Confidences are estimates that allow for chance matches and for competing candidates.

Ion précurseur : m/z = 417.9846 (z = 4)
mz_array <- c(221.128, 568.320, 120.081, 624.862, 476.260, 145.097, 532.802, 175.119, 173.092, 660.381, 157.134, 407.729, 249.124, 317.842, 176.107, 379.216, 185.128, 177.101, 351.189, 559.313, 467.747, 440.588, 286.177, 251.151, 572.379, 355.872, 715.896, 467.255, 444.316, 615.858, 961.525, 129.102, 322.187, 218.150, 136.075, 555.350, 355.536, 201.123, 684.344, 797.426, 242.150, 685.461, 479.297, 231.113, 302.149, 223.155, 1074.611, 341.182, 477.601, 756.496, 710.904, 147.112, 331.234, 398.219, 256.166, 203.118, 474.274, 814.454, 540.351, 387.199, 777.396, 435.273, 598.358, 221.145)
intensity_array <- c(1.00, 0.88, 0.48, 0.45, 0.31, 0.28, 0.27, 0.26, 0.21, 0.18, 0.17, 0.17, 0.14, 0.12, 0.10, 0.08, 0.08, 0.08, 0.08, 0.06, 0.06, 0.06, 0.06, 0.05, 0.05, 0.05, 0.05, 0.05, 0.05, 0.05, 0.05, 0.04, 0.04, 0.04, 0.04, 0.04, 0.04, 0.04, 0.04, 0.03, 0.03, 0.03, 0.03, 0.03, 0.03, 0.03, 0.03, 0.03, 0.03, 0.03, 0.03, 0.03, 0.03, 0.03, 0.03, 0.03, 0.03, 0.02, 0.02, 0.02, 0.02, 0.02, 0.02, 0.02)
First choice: TFTAIALHLTGRPDR - confident, 99%
Molecular formula: C74H121N23O21
From protein: Probable septum site-determining protein MinC (minC, A1BB80)
Location: 23-37
Protein's organism: Paracoccus denitrificans
Stretches of unproven order: T1-F2, T10-R12, P13-D14
Interpreted peaks: 120.081 imm. F | 145.097 int. TA-CO | 157.134 int. AI-CO | 173.092 int. TA | 175.119 y1 | 185.128 int. AI | 221.128 a2 | 223.155 int. LH-CO | 231.113 b2-H2O | 249.124 b2 | 251.151 int. LH | 256.166 int. AIA | 286.177 int. TAI | 317.842 y8³⁺ | 322.187 int. ALH | 351.189 y6²⁺ | 355.536 y9³⁺ | 355.872 y9³⁺ isotope | 379.216 y10³⁺ | 387.199 y3 | 407.729 y7²⁺ | 435.273 int. IALH | 440.588 y12³⁺ | 467.255 y8-H2O²⁺ | 467.747 y8-NH3²⁺ | 474.274 y13³⁺ | 476.260 y8²⁺ | 532.802 y9²⁺ | 559.313 y10-H2O²⁺ | 568.320 y10²⁺ | 615.858 y11-H2O²⁺ | 624.862 y11²⁺ | 660.381 y12²⁺ | 684.344 y6-NH3 | 710.904 y13²⁺ | 797.426 y7-NH3 | 814.454 y7

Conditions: Organism: Paracoccus denitrificans SD1. The proteins had been digested by trypsin. Instrument = Orbitrap Exploris 480; fragmentation = HCD.